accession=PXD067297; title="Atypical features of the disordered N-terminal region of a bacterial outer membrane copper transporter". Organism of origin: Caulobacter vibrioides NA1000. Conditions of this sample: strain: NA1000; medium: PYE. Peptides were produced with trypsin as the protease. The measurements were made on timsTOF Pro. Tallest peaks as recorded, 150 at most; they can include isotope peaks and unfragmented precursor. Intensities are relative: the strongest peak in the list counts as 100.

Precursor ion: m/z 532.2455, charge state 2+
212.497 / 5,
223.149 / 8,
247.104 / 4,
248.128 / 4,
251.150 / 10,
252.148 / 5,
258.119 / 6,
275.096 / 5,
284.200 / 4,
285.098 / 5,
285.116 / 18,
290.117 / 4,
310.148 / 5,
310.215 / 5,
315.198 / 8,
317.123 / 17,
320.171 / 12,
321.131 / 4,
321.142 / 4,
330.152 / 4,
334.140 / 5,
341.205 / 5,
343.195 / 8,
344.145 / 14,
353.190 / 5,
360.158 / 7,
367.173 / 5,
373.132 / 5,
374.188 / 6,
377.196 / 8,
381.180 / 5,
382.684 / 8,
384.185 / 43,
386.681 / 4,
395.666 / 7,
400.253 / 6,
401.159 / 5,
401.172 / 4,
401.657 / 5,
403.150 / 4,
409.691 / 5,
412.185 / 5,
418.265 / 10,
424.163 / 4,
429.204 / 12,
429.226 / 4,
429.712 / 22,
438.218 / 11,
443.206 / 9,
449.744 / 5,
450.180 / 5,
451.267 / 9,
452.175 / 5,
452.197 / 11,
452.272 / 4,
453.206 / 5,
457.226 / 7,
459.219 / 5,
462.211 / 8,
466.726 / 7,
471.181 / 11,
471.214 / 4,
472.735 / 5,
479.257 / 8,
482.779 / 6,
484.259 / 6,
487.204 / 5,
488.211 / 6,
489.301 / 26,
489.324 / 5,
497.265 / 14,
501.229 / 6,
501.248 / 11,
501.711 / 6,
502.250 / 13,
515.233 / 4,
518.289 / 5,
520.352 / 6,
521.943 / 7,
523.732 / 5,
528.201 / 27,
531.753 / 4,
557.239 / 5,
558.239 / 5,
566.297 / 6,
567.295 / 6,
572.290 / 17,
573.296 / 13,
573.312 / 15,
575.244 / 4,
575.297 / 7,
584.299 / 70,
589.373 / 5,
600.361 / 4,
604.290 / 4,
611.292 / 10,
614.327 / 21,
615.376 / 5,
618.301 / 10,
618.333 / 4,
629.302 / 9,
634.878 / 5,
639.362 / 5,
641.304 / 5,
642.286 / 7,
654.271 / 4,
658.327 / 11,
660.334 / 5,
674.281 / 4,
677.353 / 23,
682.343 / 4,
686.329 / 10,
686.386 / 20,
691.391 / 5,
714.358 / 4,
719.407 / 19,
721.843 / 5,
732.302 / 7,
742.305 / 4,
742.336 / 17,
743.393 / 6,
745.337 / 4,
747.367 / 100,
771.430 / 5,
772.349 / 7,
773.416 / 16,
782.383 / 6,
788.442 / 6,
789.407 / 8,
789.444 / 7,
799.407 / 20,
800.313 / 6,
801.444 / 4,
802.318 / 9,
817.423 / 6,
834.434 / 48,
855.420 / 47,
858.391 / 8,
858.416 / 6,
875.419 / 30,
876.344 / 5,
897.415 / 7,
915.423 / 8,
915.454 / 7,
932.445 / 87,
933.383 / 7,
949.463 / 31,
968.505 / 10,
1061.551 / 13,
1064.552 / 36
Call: MGQYSLHLD
Estimated confidence: near certain, 99%
PTMs: none
Calculated monoisotopic mass: 1062.4804 Da
Share of listed intensity explained: 28%
Backbone bonds with an ion: 6 of 8
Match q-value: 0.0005
Neutral mass: 1062.476 Da
Peptide ends: one end was not made by the enzyme
Interpreted peaks:
317.123 b3
374.188 y6++
384.185 y3
429.204 y7-H2O++
438.218 y7++
451.267 internal-SLHL
452.272 internal-SLHL isotope
466.726 y8++
479.257 y4-H2O
497.265 y4
523.732 precursor-NH3++
566.297 y5-H2O
584.299 y5
747.367 y6
858.391 y7-NH3
875.419 y7
915.423 y8-NH3
932.445 y8